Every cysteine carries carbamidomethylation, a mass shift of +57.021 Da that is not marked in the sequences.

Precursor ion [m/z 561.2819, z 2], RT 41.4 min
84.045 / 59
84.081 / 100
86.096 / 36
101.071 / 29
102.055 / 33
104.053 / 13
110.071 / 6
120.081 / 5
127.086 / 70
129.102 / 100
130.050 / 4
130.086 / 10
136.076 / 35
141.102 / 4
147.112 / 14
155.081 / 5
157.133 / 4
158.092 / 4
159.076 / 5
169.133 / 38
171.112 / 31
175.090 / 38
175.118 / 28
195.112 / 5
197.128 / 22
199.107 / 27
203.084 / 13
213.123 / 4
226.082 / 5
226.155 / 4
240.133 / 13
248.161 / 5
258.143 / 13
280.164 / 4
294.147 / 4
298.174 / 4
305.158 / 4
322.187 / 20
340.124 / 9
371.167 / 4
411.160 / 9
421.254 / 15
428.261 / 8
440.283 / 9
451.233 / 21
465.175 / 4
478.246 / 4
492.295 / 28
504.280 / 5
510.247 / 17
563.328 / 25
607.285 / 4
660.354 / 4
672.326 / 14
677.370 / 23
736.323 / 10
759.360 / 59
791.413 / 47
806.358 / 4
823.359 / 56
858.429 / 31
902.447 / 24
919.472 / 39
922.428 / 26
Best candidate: AMQNNAAVFR [99%]
Theoretical neutral mass: 1120.5448 Da
Bond coverage: 8 of 9
Stretches of unproven order: A1-M2
Interpreted peaks: 84.045 Q-NH3 immonium | 101.071 Q immonium | 104.053 M immonium | 120.081 F immonium | 158.092 y1-NH3 | 175.090 a2 | 175.118 y1 | 203.084 b2 | 305.158 y2-NH3 | 322.187 y2 | 371.167 NNAA internal | 421.254 y3 | 492.295 y4 | 563.328 y5 | 677.370 y6 | 791.413 y7 | 902.447 y8-NH3 | 919.472 y8

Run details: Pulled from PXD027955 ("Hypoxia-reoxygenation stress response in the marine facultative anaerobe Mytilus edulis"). Sample species: Mytilus edulis. Experimental condition: material: digestive gland mitochondria; extract: phosphoprotein enrichment; treatment: normoxic control. The peptides result from digestion with trypsin. Run on Q Exactive.